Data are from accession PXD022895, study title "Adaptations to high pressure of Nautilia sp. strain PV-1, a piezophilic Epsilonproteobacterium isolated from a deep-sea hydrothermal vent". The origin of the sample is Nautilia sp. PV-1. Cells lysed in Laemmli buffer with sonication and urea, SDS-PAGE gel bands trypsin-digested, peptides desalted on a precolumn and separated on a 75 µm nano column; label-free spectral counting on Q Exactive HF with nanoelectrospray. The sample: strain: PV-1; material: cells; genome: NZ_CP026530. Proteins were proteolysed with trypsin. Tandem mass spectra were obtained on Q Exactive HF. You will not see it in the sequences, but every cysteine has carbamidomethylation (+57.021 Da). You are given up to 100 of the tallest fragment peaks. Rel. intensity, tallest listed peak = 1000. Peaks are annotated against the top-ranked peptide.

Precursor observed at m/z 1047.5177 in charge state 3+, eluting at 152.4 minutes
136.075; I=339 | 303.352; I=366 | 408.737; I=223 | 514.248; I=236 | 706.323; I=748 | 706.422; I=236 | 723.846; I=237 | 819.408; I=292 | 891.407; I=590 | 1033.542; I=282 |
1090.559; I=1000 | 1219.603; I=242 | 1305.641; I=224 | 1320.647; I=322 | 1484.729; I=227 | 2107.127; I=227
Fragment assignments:
* 706.323 = y6
* 819.408 = y7
* 1033.542 = y9
* 1090.559 = y10
* 1219.603 = y11
* 1320.647 = y12
* 514.248 = b5
* 891.407 = b8
* 1305.641 = y23-NH3²⁺
* 136.075 = imm(Y)
Likeliest peptide: VLADDVYDPITNEVLYTEGTLITEEEAK
P(correct): 0.90
Mods: none | Molecular formula: C139H218N30O52 | Calculated monoisotopic mass: 3139.5336 Da | Precursor mass error: -0.8 ppm | Backbone bonds with an ion: 8 of 27 | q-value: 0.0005 | Protein: DNA-directed RNA polymerase subunit beta' (rpoC, B9L7J7)